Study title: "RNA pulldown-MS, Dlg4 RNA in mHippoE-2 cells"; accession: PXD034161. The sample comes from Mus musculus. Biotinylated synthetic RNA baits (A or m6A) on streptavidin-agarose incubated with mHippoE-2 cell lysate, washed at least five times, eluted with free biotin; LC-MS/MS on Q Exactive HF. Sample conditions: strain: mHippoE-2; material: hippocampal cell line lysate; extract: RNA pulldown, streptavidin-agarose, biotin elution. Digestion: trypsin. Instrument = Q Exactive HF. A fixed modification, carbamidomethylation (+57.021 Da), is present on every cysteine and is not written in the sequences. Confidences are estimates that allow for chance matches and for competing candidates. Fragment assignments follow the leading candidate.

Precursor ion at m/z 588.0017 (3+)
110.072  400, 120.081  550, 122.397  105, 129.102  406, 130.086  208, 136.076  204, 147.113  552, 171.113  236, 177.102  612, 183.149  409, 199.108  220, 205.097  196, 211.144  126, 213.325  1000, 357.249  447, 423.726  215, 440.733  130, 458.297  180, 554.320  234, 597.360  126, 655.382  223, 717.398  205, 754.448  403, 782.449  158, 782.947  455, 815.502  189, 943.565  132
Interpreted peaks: H immonium = 110.072; y1-H2O = 129.102; y1-NH3 = 130.086; y1 = 147.113; a2 = 171.113; b2 = 199.108; y3 = 357.249; y4 = 458.297; y14+++ = 554.320; y10++ = 597.360; y12-NH3++ = 717.398; y13++ = 782.449; y7 = 815.502; y8 = 943.565
Best hit: TPLQELHQMILTPIK
Confidence: secure, 99%
Mods: none; Formula: C80H136N20O22S; Matched intensity: 44%; Bond coverage: 8 of 14; Order not fixed by the main ion series: L3-E5, L6-H7, M9-L11, P13-I14